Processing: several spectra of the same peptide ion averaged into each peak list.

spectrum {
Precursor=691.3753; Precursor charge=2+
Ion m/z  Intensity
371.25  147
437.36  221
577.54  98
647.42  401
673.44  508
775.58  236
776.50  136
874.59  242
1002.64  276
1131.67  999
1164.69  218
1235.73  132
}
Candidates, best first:
1) HLEQVQSSLAAAK	0.99
Calculated monoisotopic mass: 1380.7361 Da
Share of listed intensity explained: 73%
Fragment ions: 1131.67 -> y11 | 647.42 -> y7 | 1002.64 -> y10 | 874.59 -> y9 | 775.58 -> y8 | 1164.69 -> b11 | 776.50 -> y8 iso1 | 1235.73 -> b12

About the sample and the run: This sample is of Zea mays origin. Ions fragmented via HCD. MS2 resolution: low (0.5 m/z tolerance).